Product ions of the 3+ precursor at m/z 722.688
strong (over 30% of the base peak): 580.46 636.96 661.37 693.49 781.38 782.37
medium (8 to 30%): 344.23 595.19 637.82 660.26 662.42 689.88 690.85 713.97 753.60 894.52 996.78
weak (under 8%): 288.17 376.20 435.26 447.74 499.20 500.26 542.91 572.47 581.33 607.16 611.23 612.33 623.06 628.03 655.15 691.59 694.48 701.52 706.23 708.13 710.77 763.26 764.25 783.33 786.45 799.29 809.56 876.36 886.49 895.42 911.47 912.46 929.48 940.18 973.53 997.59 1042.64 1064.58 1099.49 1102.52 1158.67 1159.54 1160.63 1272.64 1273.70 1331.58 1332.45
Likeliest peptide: [TMT6plex]-NPGYPQSEGLLGEC[Carbamidomethyl]M[Oxidation]IR 0.99
Modified residues: a TMT 6/10/11-plex tag on the N-terminus, carbamidomethylation on C14 and oxidation on M15
Explained intensity: 76%
Bond coverage: 12 of 16
Organism: Homo sapiens
Precursor neutral mass: 2165.042 Da
Stretches of unproven order: P2-Y4, P5-Q6, G12-E13
Explained peaks: 288.17 = y2; 344.23 = b1; 435.26 = y3; 447.74 = y7++; 580.46 = b9++; 595.19 = y4; 636.96 = b10++; 661.37 = b4; 662.42 = b4 isotope; 693.49 = b11++; 753.60 = y13++; 781.38 = y6; 782.37 = y6 isotope; 786.45 = b13++; 886.49 = b6; 894.52 = y7; 895.42 = y7 isotope; 973.53 = b7; 996.78 = b16++; 1064.58 = y9; 1102.52 = b8; 1159.54 = b9; 1160.63 = b9 isotope; 1272.64 = b10; 1273.70 = b10 isotope

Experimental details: The specimen is from Homo sapiens. Sample details: fraction: 18. For digestion, trypsin was used. The spectra come from Orbitrap Fusion Lumos, and fragmentation was by CID. Fragment masses are of low resolution, good to about 0.5 m/z.